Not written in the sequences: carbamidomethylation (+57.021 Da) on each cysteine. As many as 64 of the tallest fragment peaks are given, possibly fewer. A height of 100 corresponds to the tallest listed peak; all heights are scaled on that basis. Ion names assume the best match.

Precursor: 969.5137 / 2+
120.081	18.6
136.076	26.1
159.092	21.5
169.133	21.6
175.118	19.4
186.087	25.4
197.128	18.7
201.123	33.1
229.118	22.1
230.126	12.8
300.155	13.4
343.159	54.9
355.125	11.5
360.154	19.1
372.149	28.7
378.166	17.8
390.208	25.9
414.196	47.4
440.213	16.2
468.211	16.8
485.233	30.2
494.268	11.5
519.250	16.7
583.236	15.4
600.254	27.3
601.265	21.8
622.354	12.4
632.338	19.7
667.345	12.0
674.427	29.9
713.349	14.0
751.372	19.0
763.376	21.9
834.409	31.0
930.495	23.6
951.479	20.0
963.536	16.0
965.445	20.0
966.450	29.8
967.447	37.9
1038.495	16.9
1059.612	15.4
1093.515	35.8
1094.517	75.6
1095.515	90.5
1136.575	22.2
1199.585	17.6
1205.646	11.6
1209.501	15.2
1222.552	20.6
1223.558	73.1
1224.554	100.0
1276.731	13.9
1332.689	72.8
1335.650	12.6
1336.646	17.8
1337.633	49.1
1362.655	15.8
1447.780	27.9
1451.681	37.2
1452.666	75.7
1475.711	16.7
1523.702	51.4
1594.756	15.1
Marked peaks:
ion	m/z
y5	622.354
y11	1276.731
y13	1447.780
b3	378.166
y9-NH3	1059.612
b3-H2O	360.154
b11-H2O	1199.585
Imm-F	120.081
Match: ETFIGNAEILEVFNITK
ID confidence: 90%
Modified residues: none | Calculated monoisotopic mass: 1937.0146 Da | Intensity explained: 8% | Bond coverage: 4 of 16 | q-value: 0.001 | Measured neutral mass: 1937.013 Da
Probably mixed in: DLNAADIEGAMAMIEGSAR (2+), giving y1 175.118, b2 229.118, b3 343.159, y4 390.208, b4 414.196, b5 485.233, y5 519.250, y6 632.338, b7 713.349, y7 763.376, y8 834.409, y11 1093.515, y12 1222.552

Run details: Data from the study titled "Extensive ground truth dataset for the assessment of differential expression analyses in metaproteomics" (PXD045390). The protease here was trypsin. Spectra were acquired by HCD fragmentation; the instrument was Orbitrap Exploris 480.